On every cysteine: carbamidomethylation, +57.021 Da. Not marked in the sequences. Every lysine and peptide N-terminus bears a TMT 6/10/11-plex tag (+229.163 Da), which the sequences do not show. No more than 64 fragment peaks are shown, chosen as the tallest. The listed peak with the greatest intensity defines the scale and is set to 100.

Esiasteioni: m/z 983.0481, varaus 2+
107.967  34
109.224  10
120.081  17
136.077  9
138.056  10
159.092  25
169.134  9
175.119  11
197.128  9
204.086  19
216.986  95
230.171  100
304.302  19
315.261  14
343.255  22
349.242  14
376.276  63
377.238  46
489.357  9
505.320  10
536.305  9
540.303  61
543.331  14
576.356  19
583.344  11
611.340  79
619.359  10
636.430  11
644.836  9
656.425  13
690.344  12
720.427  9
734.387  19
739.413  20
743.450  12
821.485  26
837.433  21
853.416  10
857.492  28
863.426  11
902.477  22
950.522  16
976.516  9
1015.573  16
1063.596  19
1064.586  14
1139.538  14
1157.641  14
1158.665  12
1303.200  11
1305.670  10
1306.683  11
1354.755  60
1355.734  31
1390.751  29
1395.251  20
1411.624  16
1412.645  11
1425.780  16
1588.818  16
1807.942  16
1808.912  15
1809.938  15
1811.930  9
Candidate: FYAPELLYYAEK (0.99)
Modified residues: only the fixed ones
Theoretical neutral mass: 1964.0701 Da
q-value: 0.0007
Source protein: Albumin (Alb, P02770)
Protein's organism: Rattus norvegicus
Precursor neutral mass: 1964.082 Da
Assigned peaks: 120.081 immonium F | 136.077 immonium Y | 230.171 intact tag | 349.242 a1 | 376.276 y1 | 377.238 b1 | 505.320 y2 | 540.303 b2 | 576.356 y3 | 583.344 a3 | 611.340 b3 | 739.413 y4 | 837.433 b5 | 902.477 y5 | 950.522 b6 | 1015.573 y6 | 1063.596 b7 | 1354.755 y9 | 1425.780 y10

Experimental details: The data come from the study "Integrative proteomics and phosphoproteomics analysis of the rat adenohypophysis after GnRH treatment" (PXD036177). Organism(s): Rattus norvegicus. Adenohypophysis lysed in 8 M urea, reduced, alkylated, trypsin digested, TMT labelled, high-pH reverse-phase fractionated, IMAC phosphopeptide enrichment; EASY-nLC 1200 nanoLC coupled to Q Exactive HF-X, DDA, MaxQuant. The peptides result from digestion with trypsin. Fragmentation method: HCD.